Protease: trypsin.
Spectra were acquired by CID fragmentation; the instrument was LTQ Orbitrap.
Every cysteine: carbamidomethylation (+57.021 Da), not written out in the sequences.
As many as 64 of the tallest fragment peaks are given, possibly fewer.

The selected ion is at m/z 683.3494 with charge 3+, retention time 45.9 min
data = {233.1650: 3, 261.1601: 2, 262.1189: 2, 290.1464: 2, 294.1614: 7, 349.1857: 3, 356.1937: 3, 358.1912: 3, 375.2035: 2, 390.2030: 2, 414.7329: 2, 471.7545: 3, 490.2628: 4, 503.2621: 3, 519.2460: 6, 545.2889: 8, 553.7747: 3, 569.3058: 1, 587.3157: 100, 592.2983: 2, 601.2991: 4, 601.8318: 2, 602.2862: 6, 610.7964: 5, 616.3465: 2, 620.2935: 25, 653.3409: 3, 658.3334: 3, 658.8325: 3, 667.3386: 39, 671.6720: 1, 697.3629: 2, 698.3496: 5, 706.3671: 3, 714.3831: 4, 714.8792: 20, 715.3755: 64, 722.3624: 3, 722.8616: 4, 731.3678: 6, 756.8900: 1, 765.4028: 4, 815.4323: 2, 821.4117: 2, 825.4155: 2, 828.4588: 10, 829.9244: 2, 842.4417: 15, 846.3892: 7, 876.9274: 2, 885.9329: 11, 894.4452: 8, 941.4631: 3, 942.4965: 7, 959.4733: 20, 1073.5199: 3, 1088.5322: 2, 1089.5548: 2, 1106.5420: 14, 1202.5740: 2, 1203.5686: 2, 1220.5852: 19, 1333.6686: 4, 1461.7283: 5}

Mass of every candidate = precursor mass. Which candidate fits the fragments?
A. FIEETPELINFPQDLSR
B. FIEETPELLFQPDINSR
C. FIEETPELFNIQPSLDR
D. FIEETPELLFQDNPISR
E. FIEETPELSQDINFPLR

Answer: C, FIEETPELFNIQPSLDR. How many b and y ions does each candidate match? 17 for A, 13 for B, 26 for C, 13 for D and 13 for E.

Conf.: 99%
Identified fragments: [(233.1650, "a_2"), (261.1601, "b_2"), (262.1189, "FN internal"), (290.1464, "y_2"), (294.1614, "y_5^2+"), (349.1857, "y_6-18^2+"), (356.1937, "NIQ internal"), (358.1912, "y_6^2+"), (375.2035, "LFN internal"), (390.2030, "b_3"), (414.7329, "y_7^2+"), (471.7545, "y_8^2+"), (490.2628, "y_4"), (503.2621, "FNIQ internal"), (519.2460, "b_4"), (545.2889, "y_9^2+"), (569.3058, "y_5-18"), (587.3157, "y_5"), (592.2983, "a_5"), (601.2991, "PELFN internal"), (601.8318, "y_10^2+"), (602.2862, "b_5-18"), (620.2935, "b_5"), (697.3629, "y_6-18"), (698.3496, "y_6-17"), (706.3671, "y_12-17^2+"), (714.3831, "PELFNI internal"), (714.8792, "y_12^2+"), (715.3755, "y_6"), (756.8900, "y_13-17^2+"), (765.4028, "y_13^2+"), (821.4117, "y_14-17^2+"), (828.4588, "y_7"), (829.9244, "y_14^2+"), (846.3892, "b_7"), (885.9329, "y_15-17^2+"), (894.4452, "y_15^2+"), (941.4631, "b_8-18"), (942.4965, "y_8"), (959.4733, "b_8"), (1088.5322, "b_9-18"), (1106.5420, "b_9"), (1202.5740, "b_10-18"), (1203.5686, "b_10-17"), (1220.5852, "b_10"), (1333.6686, "b_11"), (1461.7283, "b_12")]